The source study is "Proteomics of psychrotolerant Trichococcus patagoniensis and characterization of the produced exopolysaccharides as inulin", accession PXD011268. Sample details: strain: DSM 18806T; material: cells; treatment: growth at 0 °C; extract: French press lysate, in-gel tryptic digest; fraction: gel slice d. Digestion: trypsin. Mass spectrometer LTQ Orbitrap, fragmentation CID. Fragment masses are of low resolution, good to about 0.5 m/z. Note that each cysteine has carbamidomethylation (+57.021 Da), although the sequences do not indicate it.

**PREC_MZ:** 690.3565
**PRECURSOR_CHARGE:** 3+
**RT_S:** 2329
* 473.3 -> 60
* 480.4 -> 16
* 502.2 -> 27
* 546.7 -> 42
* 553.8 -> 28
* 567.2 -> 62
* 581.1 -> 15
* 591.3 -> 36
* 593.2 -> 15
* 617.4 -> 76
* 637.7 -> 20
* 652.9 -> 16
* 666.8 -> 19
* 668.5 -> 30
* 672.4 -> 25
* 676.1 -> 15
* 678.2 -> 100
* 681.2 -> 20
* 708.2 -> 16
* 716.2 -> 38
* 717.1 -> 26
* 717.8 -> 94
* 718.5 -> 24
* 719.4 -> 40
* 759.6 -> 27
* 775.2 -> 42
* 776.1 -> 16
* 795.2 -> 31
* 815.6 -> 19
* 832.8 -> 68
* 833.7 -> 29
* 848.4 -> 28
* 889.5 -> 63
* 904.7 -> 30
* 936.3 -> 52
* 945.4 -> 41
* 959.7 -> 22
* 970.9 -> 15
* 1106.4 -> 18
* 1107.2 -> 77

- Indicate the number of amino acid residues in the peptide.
  17 residues long.

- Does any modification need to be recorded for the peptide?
  No, none to report.

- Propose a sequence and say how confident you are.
  QYIDDVKDFPEQGIVFR (99%)

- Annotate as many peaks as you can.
  473.3 [y8^2] | 480.4 [b8-H2O^2] | 502.2 [b4-H2O] | 546.7 [y9^2] | 553.8 [b9-H2O^2] | 591.3 [y5] | 666.8 [b11-H2O^2] | 668.5 [y11^2] | 676.1 [b11^2] | 717.8 [y12^2] | 719.4 [y6] | 775.2 [y13^2] | 832.8 [y14^2] | 848.4 [y7] | 889.5 [y15^2] | 945.4 [y8] | 970.9 [y16^2] | 1106.4 [b9-H2O]

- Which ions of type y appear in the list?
  y5, y6, y7, y8, y9, y11, y12, y13, y14, y15 and y16.

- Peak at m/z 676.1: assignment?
  m/z 676.1 = b11^2; the first 11 residues (QYIDDVKDFPE), charge 2+.

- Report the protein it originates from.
  Adenine phosphoribosyltransferase (apt, A0A2T5IKA8), residues 5 to 21.

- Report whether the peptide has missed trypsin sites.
  Missed sites: 1, after K7.